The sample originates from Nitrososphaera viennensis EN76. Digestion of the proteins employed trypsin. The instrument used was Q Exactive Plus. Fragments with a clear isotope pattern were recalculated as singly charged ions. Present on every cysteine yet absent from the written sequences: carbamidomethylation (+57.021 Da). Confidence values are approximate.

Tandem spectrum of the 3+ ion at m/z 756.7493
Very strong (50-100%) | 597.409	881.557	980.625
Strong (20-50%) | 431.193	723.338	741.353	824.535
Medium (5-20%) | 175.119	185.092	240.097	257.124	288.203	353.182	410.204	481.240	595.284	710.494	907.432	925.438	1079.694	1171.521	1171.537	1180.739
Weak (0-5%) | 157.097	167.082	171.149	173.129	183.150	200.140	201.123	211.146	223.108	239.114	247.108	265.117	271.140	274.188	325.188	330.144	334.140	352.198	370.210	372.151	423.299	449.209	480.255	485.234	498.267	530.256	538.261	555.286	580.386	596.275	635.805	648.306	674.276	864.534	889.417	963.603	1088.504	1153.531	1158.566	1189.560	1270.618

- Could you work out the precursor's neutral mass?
  2267.226 Da, where the mass equals 3 times (m/z − 1.00728).

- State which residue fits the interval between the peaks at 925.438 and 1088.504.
  A residue mass of 163.063, that of tyrosine (Y), matches the observed gap of 163.066.

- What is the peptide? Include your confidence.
  QQLGAGGEPSYTVVGNIPLVLR (99%)

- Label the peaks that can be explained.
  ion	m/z
y8	881.56
y9	980.63
y5	597.41
y7	824.54
b8	741.35
b8-H2O	723.34
b4-NH3	410.20
y10	1079.69
y1	175.12
b10-H2O	907.43
b5-NH3	481.24
b12-H2O	1171.54
y11	1180.74
b10	925.44
y6	710.49
b3-NH3	353.18
b2	257.12
b2-NH3	240.10
y2	288.20
b7-NH3	595.28
int(PS)	185.09
b3	370.21
int(VGN)	271.14
b5	498.27
int(YT-H2O)	247.11
y9-NH3	963.60
b6-NH3	538.26
y5-NH3	580.39
int(TV)	201.12
int(TV-CO)	173.13
int(PS-H2O)	167.08
int(NIP)	325.19
int(VG)	157.10
b2-H2O	239.11
y8-NH3	864.53
b3-H2O	352.20
int(IPLV)	423.30
b5-H2O	480.26
int(IP-CO)	183.15
b11	1088.50
b13-H2O	1270.62
int(YT)	265.12
b6	555.29
int(IP)	211.15